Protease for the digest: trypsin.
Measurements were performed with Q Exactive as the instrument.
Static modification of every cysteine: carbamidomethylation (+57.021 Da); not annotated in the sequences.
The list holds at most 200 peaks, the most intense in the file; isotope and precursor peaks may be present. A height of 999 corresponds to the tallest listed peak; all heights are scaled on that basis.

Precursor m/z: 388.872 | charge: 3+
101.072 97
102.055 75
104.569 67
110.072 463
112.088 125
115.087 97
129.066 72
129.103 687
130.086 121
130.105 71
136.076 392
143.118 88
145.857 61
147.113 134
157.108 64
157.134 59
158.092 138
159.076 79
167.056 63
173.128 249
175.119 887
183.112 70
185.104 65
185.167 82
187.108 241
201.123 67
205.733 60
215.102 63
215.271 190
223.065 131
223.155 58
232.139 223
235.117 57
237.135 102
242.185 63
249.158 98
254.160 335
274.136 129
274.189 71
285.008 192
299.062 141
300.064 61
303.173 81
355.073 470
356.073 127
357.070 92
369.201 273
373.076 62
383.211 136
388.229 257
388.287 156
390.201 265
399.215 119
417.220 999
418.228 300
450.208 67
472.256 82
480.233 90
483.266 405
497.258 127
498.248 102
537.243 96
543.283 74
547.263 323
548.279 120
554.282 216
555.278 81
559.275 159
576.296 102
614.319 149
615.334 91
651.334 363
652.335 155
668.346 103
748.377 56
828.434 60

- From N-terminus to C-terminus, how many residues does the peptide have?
  10 residues in total.

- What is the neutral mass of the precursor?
  It comes to 1163.594 Da, via (m/z − 1.00728) × 3.

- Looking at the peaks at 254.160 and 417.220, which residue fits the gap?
  The spacing comes out at 163.060. That corresponds to tyrosine (Y), residue mass 163.063.

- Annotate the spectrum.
  - 175.119: y1 +R
- 232.139: y2 +G
- 369.201: y3 +H
- 185.104: y3++
- 497.258: y4 +Q
- 554.282: y5 +G
- 651.334: y6 +P
- 748.377: y7 +P
- 254.160: b2 +RP
- 417.220: b3 +Y
- 668.346: b6 +PPG
- 157.108: y1-H2O
- 158.092: y1-NH3
- 480.233: y4-NH3
- 537.243: y5-NH3
- 237.135: b2-NH3
- 399.215: b3-H2O
- 101.072: Imm-Q
- 110.072: Imm-H
- 112.088: Imm-R-NH3
- 136.076: Imm-Y
- 418.228: b3 iso1
- 652.335: y6 iso1

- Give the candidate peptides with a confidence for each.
  RPYPPGQHGR (high, 99%)

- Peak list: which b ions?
  b2, b3 and b6.